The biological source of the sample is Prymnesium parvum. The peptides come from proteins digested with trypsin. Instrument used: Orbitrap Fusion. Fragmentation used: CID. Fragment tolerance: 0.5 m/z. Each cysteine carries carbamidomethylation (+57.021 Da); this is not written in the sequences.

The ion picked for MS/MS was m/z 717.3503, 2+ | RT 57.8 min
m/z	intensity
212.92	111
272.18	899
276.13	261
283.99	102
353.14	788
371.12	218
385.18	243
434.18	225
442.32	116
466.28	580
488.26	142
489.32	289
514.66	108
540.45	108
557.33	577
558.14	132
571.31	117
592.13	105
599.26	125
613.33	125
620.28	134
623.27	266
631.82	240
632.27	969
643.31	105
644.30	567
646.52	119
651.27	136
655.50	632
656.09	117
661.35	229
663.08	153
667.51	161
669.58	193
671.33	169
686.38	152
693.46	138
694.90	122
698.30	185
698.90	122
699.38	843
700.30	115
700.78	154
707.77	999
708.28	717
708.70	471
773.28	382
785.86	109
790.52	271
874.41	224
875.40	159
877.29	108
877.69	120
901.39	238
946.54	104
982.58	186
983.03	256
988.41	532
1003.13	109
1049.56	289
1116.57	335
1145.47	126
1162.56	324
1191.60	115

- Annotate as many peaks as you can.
  - y2 +PR, 272.18
- y3 +L, 385.18
- y5 +GD, 557.33
- y6 +S, 644.30
- y7 +E, 773.28
- y8 +Q, 901.39
- y9 +S, 988.41
- y10 +Q, 1116.57
- y11 2+ +F, 632.27
- b6, 661.35
- b7 +E, 790.52
- b8 +S, 877.29
- b10 +GD, 1049.56
- b11 +L, 1162.56
- b6-H2O, 643.31
- b11-NH3, 1145.47
- parent-H2O 2+, 708.28
- y5 iso1, 558.14

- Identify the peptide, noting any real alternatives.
  AVFQSQESGDLPR
Probability: 0.99

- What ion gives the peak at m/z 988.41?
  That's y9 at m/z 988.41, in other words the last 9 residues (SQESGDLPR), charge 1+.